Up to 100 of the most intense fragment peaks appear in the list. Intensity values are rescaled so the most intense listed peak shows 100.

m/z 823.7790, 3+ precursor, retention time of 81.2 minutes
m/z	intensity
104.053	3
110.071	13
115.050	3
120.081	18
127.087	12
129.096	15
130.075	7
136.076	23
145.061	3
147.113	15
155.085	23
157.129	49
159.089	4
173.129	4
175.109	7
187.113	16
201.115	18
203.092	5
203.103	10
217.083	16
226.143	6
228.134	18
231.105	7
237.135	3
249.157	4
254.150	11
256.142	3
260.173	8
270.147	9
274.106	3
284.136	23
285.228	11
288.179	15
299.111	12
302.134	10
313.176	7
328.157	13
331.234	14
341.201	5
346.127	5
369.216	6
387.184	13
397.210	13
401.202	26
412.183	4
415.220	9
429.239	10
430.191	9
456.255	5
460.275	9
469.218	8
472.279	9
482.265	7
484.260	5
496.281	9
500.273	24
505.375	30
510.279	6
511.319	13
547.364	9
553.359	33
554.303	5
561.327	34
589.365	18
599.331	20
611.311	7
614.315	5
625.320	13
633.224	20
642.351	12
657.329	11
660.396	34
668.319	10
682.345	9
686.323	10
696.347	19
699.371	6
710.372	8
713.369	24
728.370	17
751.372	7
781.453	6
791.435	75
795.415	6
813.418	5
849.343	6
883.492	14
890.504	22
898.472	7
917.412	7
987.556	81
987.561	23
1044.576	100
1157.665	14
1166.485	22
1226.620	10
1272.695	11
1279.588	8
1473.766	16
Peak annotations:
m/z 147.113: y1
m/z 331.234: y3
m/z 460.275: y4
m/z 561.327: y5
m/z 660.396: y6
m/z 791.435: y7
m/z 890.504: y8
m/z 987.556: y9
m/z 1044.576: y10
m/z 1157.665: y11
m/z 1272.695: y12
m/z 1473.766: y15
m/z 401.202: b4
m/z 500.273: b5
m/z 883.492: b9
m/z 728.370: y15-18^2
m/z 482.265: b5-18
m/z 696.347: b7-17
m/z 472.279: a5
m/z 115.050: internal-GG
m/z 145.061: internal-GS
m/z 217.083: internal-TD
m/z 228.134: internal-NI
m/z 254.150: internal-GPV
m/z 302.134: internal-TEA
m/z 415.220: internal-TDVV
m/z 657.329: internal-PVMVTE
m/z 104.053: Imm-M
Proposed peptide: AITDVVNIGIGGSDLGPVMVTEALK
Confidence in the match: almost certain, 99%
Modifications: none
Chemical formula: C108H185N27O36S
Calculated monoisotopic mass: 2468.3196 Da
Error: -1.8 ppm
Matched intensity: 44%
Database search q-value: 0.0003
Neutral mass: 2468.315 Da
Residues the ladder does not order: A1-D4, V6-G9, G11-S13, A23-L24

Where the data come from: The protease used was trypsin.